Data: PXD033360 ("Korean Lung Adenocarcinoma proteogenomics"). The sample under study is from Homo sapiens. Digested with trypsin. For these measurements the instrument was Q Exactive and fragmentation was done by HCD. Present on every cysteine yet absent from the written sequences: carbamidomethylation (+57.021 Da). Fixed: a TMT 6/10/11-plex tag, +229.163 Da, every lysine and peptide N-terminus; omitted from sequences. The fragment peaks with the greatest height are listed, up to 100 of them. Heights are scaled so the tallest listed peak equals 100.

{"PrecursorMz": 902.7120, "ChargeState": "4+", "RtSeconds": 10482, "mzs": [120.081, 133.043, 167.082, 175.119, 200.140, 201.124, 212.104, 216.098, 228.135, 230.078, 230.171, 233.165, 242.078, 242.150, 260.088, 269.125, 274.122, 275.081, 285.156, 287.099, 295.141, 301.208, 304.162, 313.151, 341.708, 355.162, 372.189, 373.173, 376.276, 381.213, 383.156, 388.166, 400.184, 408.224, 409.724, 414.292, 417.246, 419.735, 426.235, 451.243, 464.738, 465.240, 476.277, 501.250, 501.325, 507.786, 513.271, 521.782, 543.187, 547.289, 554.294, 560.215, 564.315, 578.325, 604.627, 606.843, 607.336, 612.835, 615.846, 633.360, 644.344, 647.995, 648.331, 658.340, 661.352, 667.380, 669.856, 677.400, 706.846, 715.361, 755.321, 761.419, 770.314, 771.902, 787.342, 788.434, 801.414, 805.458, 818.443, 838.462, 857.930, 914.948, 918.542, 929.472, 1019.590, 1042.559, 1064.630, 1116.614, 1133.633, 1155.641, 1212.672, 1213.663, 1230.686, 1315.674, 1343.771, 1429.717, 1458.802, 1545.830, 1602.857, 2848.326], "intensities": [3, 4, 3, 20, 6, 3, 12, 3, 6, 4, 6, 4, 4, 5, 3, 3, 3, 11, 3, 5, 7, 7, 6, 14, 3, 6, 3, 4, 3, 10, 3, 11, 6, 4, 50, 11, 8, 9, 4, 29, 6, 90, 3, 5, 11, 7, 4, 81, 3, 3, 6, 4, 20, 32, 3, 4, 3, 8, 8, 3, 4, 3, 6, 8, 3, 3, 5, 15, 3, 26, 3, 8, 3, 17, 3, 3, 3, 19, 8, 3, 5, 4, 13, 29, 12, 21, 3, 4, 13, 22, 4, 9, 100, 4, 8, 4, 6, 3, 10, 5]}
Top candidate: AISCM(+15.99)GQIICNLGDNLGSDLPNTLQIFLER
Conf.: near certain, 99%
PTMs: oxidation on M5; Calculated mass: 3606.8047 Da; Error: +3.9 ppm; Matched intensity: 48%; Source protein: Cullin-associated NEDD8-dissociated protein 1 (CAND1, Q86VP6); Location: 589-618; Neutral mass: 3606.819 Da; Order not shown by the fragments: M5-L16
Annotation: 120.081: immonium F | 133.043: immonium C(cam) | 175.119: y1 | 230.171: cleaved tag | 242.078: GSD-H2O internal | 260.088: GSD internal | 285.156: NLG internal | 287.099: GDN internal | 295.141: PNT-H2O internal | 301.208: b1 | 304.162: y2 | 313.151: PNT internal | 372.189: NLGS internal | 373.173: LGSD internal | 388.166: ICN internal | 400.184: NLGD internal | 414.292: b2 | 417.246: y3 | 426.235: LPNT internal | 501.250: IICN internal | 501.325: b3 | 547.289: y4-NH3 | 554.294: PNTLQ internal | 564.315: y4 | 606.843: y10-H2O^2 | 607.336: y10-NH3^2 | 615.846: y10^2 | 633.360: a4 | 661.352: b4 | 667.380: PNTLQI internal | 677.400: y5 | 788.434: y6-NH3 | 801.414: b6-CH4SO | 805.458: y6 | 918.542: y7 | 929.472: b7-CH4SO | 1019.590: y8 | 1042.559: b8-CH4SO | 1116.614: y9-NH3 | 1133.633: y9 | 1155.641: b9-CH4SO | 1212.672: y10-H2O | 1213.663: y10-NH3 | 1230.686: y10 | 1315.674: b10-CH4SO | 1343.771: y11 | 1429.717: b11-CH4SO | 1458.802: y12 | 1545.830: y13 | 1602.857: y14